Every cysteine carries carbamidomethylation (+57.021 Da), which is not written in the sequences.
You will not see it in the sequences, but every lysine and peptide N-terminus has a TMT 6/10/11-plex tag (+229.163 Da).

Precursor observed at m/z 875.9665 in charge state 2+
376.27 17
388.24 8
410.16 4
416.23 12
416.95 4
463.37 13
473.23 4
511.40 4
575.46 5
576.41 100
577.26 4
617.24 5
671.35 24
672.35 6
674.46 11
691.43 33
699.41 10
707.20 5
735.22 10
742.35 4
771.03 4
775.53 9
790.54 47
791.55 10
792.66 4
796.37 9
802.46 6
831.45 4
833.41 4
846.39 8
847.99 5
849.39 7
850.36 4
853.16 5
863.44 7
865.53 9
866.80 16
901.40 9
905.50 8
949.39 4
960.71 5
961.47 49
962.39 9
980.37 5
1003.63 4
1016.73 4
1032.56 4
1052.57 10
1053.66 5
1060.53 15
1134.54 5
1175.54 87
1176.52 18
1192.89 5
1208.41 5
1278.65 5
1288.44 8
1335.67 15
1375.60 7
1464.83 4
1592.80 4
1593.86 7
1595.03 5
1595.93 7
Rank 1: GEGPEFDVN(+0.98)LSK
Match confidence: 99%
Alternative assignments: n/a
Mods: deamidation on N9
Calculated mass: 1749.9191 Da
Precursor mass error: -0.4 ppm
Share of listed intensity explained: 74%
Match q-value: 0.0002
Protein: Neuroblast differentiation-associated protein AHNAK (AHNAK, Q09666)
Position in protein: 1013-1024
Observed mass: 1749.918 Da
Stretches of unproven order: P4-E5
Interpreted peaks:
376.27 17 y1
388.24 8 a2
410.16 4 ?
416.23 12 b2
416.95 4 ?
463.37 13 y2
473.23 4 b3
511.40 4 ?
575.46 5 ?
576.41 100 y3
577.26 4 y3 iso1
617.24 5 ?
671.35 24 a5
672.35 6 ?
674.46 11 y4-NH3
691.43 33 y4
699.41 10 b5
707.20 5 ?
735.22 10 ?
742.35 4 ?
771.03 4 ?
775.53 9 ?
790.54 47 y5
791.55 10 y5 iso1
792.66 4 ?
796.37 9 ?
802.46 6 ?
831.45 4 ?
833.41 4 ?
846.39 8 b6
847.99 5 ?
849.39 7 ?
850.36 4 ?
853.16 5 ?
863.44 7 ?
865.53 9 ?
866.80 16 prec-H2O++
901.40 9 ?
905.50 8 y6
949.39 4 ?
960.71 5 ?
961.47 49 b7
962.39 9 b7 iso1
980.37 5 ?
1003.63 4 ?
1016.73 4 ?
1032.56 4 a8
1052.57 10 y7
1053.66 5 y7 iso1
1060.53 15 b8
1134.54 5 ?
1175.54 87 b9
1176.52 18 b9 iso1
1192.89 5 ?
1208.41 5 ?
1278.65 5 y9
1288.44 8 ?
1335.67 15 y10
1375.60 7 b11
1464.83 4 y11
1592.80 4 ?
1593.86 7 ?
1595.03 5 ?
1595.93 7 ?

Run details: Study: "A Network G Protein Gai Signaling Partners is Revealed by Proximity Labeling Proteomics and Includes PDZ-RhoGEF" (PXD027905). Organism: Homo sapiens. Enzymatic digestion was performed using trypsin. Recorded with CID fragmentation (instrument: Orbitrap Fusion). Fragment masses are of low resolution, good to about 0.5 m/z.